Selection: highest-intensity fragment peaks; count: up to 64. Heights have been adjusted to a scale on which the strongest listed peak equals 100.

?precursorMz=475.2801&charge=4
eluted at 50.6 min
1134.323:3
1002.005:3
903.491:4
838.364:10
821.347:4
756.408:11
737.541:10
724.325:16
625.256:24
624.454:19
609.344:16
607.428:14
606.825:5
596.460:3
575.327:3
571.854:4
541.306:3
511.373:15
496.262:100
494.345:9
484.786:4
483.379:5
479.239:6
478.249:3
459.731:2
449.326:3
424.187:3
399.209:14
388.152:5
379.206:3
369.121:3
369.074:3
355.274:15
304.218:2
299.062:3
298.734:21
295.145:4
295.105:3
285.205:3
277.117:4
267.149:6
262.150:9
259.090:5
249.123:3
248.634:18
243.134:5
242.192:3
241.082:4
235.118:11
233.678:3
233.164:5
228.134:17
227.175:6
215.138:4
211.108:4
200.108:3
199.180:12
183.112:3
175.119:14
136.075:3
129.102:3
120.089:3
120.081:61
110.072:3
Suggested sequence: KRILLLEQ[Deamidated]FFLPHSR
How sure: confident
Mods: deamidation on Q8; Elemental formula: C90H144N24O21; Precursor error: -1.3 ppm; Source protein: Peroxisomal sarcosine oxidase (PIPOX, Q9P0Z9); Protein positions: 31-45; Observed mass: 1897.091 Da; Stretches of unproven order: K1-R2, E7-Q8
Labelled peaks:
ion	m/z
y1 +R	175.119
y2 +S	262.150
y3 +H	399.209
y3++	200.108
y4 +P	496.262
y4++	248.634
y5 +L	609.344
y6 +F	756.408
y7 +F	903.491
b2 +KR	285.205
b4 +IL	511.373
b5 +L	624.454
b6 +L	737.541
b9++ +EQ[Deamidated]F	571.854
b14+++	575.327
y4-H2O	478.249
y4-NH3	479.239
b4-NH3	494.345
b5-NH3	607.428
b5-NH3++	304.218
a4	483.379
a5	596.460
internal IL-CO	199.180
internal LE-CO	215.138
internal IL	227.175
internal PH	235.118
internal EQ[Deamidated]-H2O	241.082
internal LE	243.134
internal Q[Deamidated]F-CO	249.123
internal EQ[Deamidated]	259.090
internal FF-CO	267.149
internal Q[Deamidated]F	277.117
internal FF	295.145
internal Q[Deamidated]FF	424.187
imm H	110.072
imm F	120.081

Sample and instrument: The sample material stems from Homo sapiens. Proteolytic enzyme: trypsin. The peptide ions were fragmented by HCD.